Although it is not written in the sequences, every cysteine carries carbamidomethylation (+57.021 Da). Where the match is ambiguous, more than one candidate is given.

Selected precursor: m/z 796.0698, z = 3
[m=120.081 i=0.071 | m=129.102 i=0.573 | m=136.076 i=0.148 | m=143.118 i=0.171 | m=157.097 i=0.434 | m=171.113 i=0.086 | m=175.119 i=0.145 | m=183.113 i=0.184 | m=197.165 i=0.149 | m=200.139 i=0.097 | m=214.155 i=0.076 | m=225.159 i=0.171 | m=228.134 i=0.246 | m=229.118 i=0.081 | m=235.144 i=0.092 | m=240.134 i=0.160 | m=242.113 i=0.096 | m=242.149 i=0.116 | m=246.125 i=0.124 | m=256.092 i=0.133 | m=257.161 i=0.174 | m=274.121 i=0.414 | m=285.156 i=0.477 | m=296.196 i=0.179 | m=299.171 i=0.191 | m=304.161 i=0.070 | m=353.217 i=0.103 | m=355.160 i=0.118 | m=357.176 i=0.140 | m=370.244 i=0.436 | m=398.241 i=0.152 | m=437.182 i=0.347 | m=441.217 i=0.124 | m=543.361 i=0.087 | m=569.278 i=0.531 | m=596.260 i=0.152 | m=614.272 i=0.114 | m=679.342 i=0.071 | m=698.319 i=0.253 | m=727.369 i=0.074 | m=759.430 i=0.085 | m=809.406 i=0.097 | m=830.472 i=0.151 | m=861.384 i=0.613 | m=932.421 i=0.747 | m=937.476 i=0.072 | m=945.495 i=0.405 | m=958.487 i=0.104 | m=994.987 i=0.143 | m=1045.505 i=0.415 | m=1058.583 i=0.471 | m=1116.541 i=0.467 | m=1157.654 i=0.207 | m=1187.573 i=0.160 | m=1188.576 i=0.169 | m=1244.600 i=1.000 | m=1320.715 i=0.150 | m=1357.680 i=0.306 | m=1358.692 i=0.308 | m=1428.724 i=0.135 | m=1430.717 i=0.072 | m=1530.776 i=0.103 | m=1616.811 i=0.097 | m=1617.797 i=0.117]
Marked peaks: [(175.119, "y1 +R"), (304.161, "y2 +E"), (441.217, "y3 +H"), (569.278, "y5 +GA"), (698.319, "y6 +E"), (861.384, "y7 +Y"), (932.421, "y8 +A"), (1045.505, "y9 +L"), (1116.541, "y10 +A"), (1187.573, "y11 +A"), (1244.600, "y12 +G"), (1357.680, "y13 +I"), (679.342, "y13^2+"), (1428.724, "y14 +A"), (1616.811, "y16 +ST"), (937.476, "y19^2+ +GTV"), (994.987, "y20^2+ +D"), (157.097, "b2 +GV"), (228.134, "b3 +A"), (285.156, "b4 +G"), (398.241, "b5 +I"), (958.487, "b11"), (129.102, "a2"), (200.139, "a3"), (257.161, "a4"), (370.244, "a5"), (143.118, "int(VA-CO)"), (171.113, "int(VA)"), (229.118, "int(ID)"), (242.149, "int(AGI)"), (357.176, "int(AGID)"), (136.076, "immonium Y"), (1188.576, "y11 iso1"), (1358.692, "y13 iso1"), (1617.797, "y16 iso1")]
Putative IDs:
- GVAGIDGTVSTAIGAALAYEGAHER: near certain, 99%
Mods: none | Calculated mass: 2385.1925 Da | Error: -2.0 ppm | Intensity explained: 66% | Bond coverage: 19 of 24 | Protein's organism: Mycobacterium tuberculosis | Order not fixed by the main ion series: G1-V2, G7-V9, S10-T11, G21-A22

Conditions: Sample organism: Mycobacterium tuberculosis TBR27. Sample details: material: inner membrane domain fraction; medium: Middlebrook 7H9 with OADC. The peptides come from proteins digested with trypsin. Data acquired on Q Exactive.